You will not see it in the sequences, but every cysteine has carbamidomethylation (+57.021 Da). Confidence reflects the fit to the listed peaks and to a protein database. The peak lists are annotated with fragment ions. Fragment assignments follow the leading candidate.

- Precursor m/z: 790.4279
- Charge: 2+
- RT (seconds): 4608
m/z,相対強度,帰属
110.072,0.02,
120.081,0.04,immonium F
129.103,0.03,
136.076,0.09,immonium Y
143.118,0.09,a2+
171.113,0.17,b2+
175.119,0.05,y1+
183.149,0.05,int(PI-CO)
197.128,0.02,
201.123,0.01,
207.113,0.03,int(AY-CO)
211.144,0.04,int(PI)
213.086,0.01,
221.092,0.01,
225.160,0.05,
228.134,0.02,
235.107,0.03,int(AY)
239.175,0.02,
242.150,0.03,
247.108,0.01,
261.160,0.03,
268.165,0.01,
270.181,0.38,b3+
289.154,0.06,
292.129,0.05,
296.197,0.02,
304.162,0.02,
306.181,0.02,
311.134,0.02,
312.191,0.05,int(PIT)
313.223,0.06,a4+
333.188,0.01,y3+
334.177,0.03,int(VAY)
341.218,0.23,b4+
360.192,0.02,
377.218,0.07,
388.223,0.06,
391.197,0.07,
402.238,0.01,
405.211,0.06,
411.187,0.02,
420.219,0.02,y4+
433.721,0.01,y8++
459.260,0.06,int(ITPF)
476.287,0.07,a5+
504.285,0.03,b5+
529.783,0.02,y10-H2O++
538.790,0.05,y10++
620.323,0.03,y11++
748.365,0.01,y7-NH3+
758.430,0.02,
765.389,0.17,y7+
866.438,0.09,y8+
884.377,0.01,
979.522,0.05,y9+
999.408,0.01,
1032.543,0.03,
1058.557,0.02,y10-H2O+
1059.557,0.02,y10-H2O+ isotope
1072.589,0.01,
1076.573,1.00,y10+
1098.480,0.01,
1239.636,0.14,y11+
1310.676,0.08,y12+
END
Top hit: GIVAYPITPFTSTGR
Assignment confidence: near certain
Mods: none | Elemental formula: C73H114N18O21 | Calculated monoisotopic mass: 1578.8406 Da | Precursor mass error: +0.4 ppm | Bond coverage: 10 of 14 | Neutral mass: 1578.841 Da | Order not fixed by the main ion series: G1-I2, P9-T11, T13-G14

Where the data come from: Sample organism: Myxococcus xanthus DK 1622. Conditions of this sample: strain: DK1622 derivative. Enzyme: trypsin. Acquired on Q Exactive.